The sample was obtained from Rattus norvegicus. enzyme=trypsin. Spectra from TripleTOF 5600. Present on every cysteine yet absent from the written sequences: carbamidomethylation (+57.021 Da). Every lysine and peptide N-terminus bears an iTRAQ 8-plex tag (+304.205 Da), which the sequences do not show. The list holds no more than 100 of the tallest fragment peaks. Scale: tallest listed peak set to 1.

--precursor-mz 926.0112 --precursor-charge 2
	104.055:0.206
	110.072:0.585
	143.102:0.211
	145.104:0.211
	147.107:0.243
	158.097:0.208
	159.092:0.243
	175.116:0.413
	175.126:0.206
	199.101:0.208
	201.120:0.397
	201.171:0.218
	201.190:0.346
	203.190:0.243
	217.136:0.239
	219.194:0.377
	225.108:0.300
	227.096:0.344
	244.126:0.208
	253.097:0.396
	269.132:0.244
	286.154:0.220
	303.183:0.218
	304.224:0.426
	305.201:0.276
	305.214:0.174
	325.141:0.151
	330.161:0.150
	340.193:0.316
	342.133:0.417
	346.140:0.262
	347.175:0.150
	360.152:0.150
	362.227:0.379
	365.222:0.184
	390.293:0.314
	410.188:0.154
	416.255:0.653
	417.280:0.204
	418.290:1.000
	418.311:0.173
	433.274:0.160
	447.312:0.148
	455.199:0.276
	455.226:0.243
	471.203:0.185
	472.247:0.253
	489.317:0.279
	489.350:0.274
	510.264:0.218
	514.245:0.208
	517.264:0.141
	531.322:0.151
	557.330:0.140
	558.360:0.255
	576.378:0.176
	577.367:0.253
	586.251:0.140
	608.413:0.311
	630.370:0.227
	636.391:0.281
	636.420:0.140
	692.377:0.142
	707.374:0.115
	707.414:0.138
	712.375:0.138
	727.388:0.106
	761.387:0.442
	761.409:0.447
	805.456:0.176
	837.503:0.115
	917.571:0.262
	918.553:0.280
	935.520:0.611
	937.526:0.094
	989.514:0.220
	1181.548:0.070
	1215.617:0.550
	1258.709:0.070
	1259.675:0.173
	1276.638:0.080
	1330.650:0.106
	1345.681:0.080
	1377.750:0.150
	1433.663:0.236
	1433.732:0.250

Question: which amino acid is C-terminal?
The residue is arginine (R).

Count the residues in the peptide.
13 residues long.

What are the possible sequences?
IAFPELDMVDLQR (prob. 99%)

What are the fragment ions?
104.055 (imm. M), 175.116 (y1), 286.154 (y2-NH3), 303.183 (y2), 346.140 (internal-DMV), 360.152 (internal-LDM), 390.293 (a1), 416.255 (y3), 418.290 (b1), 489.317 (b2), 514.245 (y4-NH3), 608.413 (a3), 636.391 (b3), 761.387 (y6), 989.514 (y8), 1215.617 (y10), 1433.732 (y12)

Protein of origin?
Haloacid dehalogenase like hydrolase domain containing 5 (Hdhd5, D3ZQB6), residues 204 to 216.

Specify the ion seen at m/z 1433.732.
The ion at m/z 1433.732 is y12, corresponding to the last 12 residues (AFPELDMVDLQR), charge 1+.